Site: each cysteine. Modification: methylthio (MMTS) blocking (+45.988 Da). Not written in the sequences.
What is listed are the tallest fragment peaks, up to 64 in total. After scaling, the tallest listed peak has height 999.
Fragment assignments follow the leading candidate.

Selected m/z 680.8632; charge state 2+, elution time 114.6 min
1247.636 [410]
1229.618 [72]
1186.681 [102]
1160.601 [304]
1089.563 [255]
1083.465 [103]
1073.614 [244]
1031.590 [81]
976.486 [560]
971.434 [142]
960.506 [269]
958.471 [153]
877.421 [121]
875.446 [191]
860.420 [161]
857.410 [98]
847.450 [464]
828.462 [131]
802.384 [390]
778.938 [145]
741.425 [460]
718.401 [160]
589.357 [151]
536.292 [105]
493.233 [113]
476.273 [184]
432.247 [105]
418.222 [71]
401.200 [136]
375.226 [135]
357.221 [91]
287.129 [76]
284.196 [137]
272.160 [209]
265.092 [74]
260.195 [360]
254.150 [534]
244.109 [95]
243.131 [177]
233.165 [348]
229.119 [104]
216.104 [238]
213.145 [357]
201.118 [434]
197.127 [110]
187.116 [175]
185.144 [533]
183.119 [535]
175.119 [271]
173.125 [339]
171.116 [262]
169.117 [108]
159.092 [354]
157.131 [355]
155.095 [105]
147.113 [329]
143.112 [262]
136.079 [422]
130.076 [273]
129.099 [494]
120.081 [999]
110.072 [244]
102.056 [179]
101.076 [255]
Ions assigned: 147.113 [y1]; 260.195 [y2]; 375.226 [y3]; 476.273 [y4]; 589.357 [y5]; 718.401 [y6]; 847.450 [y7]; 976.486 [y8]; 1089.563 [y9]; 1160.601 [y10]; 1247.636 [y11]; 272.160 [b3]; 958.471 [y8-H2O]; 536.292 [y9-H2O(2+)]; 1229.618 [y11-H2O]; 254.150 [b3-H2O]; 102.056 [immonium E]
Rank 1: ISALEEELTDLK
ID confidence: near certain, 99%
Mods: none; Monoisotopic mass: 1359.7133 Da; Mass error: -1.1 ppm; Share of listed intensity explained: 29%; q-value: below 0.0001; Protein's organism: Gallus gallus; Order not shown by the fragments: none

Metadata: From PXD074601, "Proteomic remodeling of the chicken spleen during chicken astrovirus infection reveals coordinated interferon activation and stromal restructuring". Origin (species): Gallus gallus. Sample details: strain: specific-pathogen-free White Leghorn; material: spleen; time: 4 days post-infection. Proteins were subjected to digestion with trypsin. Analysis was carried out on Q Exactive.